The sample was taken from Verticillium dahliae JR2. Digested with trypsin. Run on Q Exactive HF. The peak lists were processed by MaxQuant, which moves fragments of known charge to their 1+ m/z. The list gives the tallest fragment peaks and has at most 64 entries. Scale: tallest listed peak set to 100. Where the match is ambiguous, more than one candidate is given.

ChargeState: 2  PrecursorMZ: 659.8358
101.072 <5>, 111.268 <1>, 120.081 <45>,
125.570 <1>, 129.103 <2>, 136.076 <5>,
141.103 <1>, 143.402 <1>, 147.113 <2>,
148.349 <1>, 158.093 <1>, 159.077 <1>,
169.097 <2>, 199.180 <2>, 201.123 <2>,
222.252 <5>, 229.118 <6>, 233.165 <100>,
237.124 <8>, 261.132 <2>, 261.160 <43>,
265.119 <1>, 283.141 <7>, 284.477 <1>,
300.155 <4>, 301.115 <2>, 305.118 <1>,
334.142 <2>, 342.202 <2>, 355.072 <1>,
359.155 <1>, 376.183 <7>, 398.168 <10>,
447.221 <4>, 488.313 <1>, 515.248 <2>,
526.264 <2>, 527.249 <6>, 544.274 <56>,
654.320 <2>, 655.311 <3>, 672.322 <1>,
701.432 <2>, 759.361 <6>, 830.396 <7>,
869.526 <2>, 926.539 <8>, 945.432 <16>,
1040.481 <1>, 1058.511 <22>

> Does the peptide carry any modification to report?
None to report.

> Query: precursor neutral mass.
The neutral mass is 1317.657 Da, from (m/z − 1.00728) × 2.

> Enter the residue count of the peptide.
12 amino acid residues.

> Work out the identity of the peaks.
m/z 147.113: y1 +K
m/z 376.183: y3 +ND
m/z 447.221: y4 +A
m/z 544.274: y5 +P
m/z 759.361: y7 +SQ
m/z 830.396: y8 +A
m/z 945.432: y9 +D
m/z 1058.511: y10 +I
m/z 261.160: b2 +FI
m/z 129.103: y1-H2O
m/z 359.155: y3-NH3
m/z 526.264: y5-H2O
m/z 527.249: y5-NH3
m/z 654.320: y6-H2O
m/z 655.311: y6-NH3
m/z 233.165: a2
m/z 141.103: int PA-CO
m/z 159.077: int AS
m/z 169.097: int PA
m/z 201.123: int ID-CO
m/z 229.118: int ID
m/z 283.141: int PAN
m/z 300.155: int IDA
m/z 301.115: int AND
m/z 342.202: int IID
m/z 398.168: int PAND
m/z 101.072: immonium Q
m/z 120.081: immonium F

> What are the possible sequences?
FIIDASQPANDK (prob. 99%)

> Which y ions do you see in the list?
y1, y3, y4, y5, y7, y8, y9 and y10.

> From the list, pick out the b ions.
b2.

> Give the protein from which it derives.
60S ribosomal protein L22 (BJF96_g2677, A0A2J8CB22), residues 20 to 31.

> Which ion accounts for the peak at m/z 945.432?
Assignment for m/z 945.432: y9, i.e. the last 9 residues (DASQPANDK), charge 1+.